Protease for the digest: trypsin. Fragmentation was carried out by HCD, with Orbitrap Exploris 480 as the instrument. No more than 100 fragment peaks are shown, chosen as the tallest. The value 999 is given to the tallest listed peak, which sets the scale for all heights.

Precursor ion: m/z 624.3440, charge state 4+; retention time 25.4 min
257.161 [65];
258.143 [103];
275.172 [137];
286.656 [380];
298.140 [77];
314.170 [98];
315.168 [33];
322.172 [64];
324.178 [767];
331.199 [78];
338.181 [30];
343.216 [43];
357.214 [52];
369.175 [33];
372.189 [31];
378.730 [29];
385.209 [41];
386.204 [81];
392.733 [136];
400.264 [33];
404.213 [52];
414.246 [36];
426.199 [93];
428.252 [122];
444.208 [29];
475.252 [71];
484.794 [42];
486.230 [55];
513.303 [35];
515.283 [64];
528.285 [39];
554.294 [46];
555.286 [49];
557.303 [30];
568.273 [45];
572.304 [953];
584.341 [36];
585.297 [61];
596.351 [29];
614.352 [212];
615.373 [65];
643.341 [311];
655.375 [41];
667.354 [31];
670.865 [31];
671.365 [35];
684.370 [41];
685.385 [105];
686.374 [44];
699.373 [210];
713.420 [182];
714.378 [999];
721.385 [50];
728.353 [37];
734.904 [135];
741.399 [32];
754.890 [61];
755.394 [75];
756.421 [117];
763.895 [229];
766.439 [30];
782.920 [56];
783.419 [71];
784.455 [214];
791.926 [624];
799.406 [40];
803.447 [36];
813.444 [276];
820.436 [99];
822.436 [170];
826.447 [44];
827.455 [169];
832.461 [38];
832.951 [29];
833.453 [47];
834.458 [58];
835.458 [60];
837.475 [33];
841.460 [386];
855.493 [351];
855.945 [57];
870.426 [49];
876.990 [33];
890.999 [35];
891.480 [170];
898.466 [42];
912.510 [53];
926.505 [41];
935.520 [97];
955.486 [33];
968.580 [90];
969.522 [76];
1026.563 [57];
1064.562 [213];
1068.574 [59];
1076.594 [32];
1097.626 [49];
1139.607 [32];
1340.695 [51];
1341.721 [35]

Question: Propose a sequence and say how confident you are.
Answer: {"VTKADVVAALEGGEKNVVAAPAEQK": "99%"}

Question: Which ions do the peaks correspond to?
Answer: 275.172 y2+, 404.213 y3+, 475.252 y4+, 572.304 y5+, 286.656 y5++, 643.341 y6+, 322.172 y6++, 714.378 y7+, 813.444 y8+, 912.510 y9+, 1026.563 y10+, 699.373 y14++, 763.895 y15++, 820.436 y16++, 855.945 y17++, 891.480 y18++, 515.283 b5+, 258.143 b5++, 614.352 b6+, 713.420 b7+, 357.214 b7++, 784.455 b8+, 392.733 b8++, 855.493 b9+, 428.252 b9++, 968.580 b10+, 484.794 b10++, 1097.626 b11+, 1340.695 b14+, 670.865 b14++, 734.904 b15++, 791.926 b16++, 528.285 b16+++, 841.460 b17++, 890.999 b18++, 926.505 b19++, 783.419 b24+++, 257.161 y2-H2O+, 386.204 y3-H2O+, 554.294 y5-H2O+, 555.286 y5-NH3+, 754.890 y15-H2O++, 766.439 b8-H2O+, 837.475 b9-H2O+, 782.920 b16-H2O++, 832.461 b17-H2O++, 832.951 b17-NH3++, 298.140 internal PAE, 314.170 internal DVV, 315.168 internal KAD, 369.175 internal APAE, 372.189 internal EKN, 385.209 internal ADVV, 426.199 internal PAEQ, 671.365 b14++ isotope, 755.394 y15-H2O++ isotope, 833.453 b17-NH3++ isotope

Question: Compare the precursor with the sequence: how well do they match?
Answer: Calculation gives m/z 624.3432, hence an error of +1.2 ppm.

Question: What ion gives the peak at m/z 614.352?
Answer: The peak at m/z 614.352 belongs to b6+, i.e. the first 6 residues (VTKADV), charge 1+.